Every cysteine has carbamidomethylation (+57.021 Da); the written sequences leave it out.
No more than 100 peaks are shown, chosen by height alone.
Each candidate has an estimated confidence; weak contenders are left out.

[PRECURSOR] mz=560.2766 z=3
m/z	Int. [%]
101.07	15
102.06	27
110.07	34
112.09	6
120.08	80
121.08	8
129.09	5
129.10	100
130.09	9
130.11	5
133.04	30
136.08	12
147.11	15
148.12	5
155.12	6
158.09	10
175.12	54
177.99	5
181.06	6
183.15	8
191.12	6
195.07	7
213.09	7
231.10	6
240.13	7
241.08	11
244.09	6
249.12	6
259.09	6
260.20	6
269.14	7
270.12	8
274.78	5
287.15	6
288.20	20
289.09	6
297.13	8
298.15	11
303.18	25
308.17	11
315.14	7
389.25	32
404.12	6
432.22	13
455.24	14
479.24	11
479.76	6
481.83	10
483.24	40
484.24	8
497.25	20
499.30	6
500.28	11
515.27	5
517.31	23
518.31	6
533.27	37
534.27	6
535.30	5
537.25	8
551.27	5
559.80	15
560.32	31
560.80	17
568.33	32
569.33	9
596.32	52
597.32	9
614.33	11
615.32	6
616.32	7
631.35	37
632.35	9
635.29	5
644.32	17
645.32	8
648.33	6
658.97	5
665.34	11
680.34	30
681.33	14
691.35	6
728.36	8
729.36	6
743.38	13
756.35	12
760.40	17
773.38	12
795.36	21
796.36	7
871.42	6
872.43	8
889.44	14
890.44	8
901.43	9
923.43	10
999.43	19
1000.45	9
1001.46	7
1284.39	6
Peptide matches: {"QWKAFEEENQTIR": "99%"}
Modified residues: none
Bond coverage: 8 of 12
Measured neutral mass: 1677.808 Da
Order not fixed by the main ion series: Q1-W2, K3-E6
Ion assignments: 101.07 a1 | 102.06 immonium E | 112.09 immonium R-NH3 | 120.08 immonium F | 121.08 immonium F iso1 | 158.09 y1-NH3 | 175.12 y1 | 287.15 a2 | 288.20 y2 | 297.13 b2-H2O | 315.14 b2 | 389.25 y3 | 497.25 b4-NH3 | 499.30 y4-H2O | 500.28 y4-NH3 | 517.31 y4 | 614.33 y5-NH3 | 631.35 y5 | 632.35 y5 iso1 | 644.32 b5-NH3 | 645.32 b5-NH3 iso1 | 743.38 y6-NH3 | 760.40 y6 | 773.38 b6-NH3 | 871.42 y7-H2O | 872.43 y7-NH3 | 889.44 y7 | 890.44 y7 iso1 | 901.43 b7-H2O | 1000.45 y8-H2O | 1001.46 y8-H2O iso1

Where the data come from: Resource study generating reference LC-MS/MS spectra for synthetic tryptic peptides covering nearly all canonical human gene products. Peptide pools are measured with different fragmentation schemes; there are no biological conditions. Experimental condition: run type: standard. MS/MS fragmentation: HCD. The peptides are synthetic standards.